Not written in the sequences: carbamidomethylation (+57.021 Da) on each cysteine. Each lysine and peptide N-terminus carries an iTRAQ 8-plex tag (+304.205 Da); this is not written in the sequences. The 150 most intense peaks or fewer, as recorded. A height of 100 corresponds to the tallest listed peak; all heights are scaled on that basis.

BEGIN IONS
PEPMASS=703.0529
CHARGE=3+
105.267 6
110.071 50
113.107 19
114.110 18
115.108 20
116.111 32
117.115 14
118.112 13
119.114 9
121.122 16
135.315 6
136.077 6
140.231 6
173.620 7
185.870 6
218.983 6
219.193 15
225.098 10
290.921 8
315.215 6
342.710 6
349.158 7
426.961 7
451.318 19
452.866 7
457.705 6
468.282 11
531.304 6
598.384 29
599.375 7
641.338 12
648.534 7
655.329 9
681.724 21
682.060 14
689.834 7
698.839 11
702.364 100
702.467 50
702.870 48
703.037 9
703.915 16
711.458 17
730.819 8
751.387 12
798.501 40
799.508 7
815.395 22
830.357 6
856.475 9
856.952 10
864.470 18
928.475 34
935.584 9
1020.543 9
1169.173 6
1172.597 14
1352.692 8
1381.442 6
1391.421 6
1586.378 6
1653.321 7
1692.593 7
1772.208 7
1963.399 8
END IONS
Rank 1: M(+15.99)AYELPFHSLFK
Estimated confidence: very high
Elemental formula: C86[13C]14H151N21[15N]2O24S; Error: -3.1 ppm; Explained intensity: 51%; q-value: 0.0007; Protein match: Uncharacterized protein (PTTT1_LOCUS2466, A0A8J9X2L6); Organism: Phaeodactylum tricornutum; Observed mass: 2106.137 Da; Order taken from the database: M1-E4, P6-F7
Matched peaks:
  451.318 y1 +K
  598.384 y2 +F
  711.458 y3 +L
  798.501 y4 +S
  468.282 y5^2 +H
  815.395 b4
  928.475 b5 +L
  1172.597 b7 +PF
  655.329 b8^2 +H
  698.839 b9^2 +S
  751.387 b4-64
  864.470 b5-64
  689.834 b9-18^2
  681.724 precursor-64^3
  225.098 internal HS
  110.071 imm(H)
  136.077 imm(Y)
  113.107 reporter
  114.110 reporter
  115.108 reporter
  116.111 reporter
  117.115 reporter
  118.112 reporter
  119.114 reporter
  121.122 reporter
  682.060 precursor-64^3 13C
  799.508 y4 13C

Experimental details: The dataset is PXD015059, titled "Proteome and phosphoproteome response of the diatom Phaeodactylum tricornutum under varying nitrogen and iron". Derived from Phaeodactylum tricornutum. Sample conditions: material: cells. The digesting enzyme was trypsin. Source instrument: LTQ Orbitrap Velos.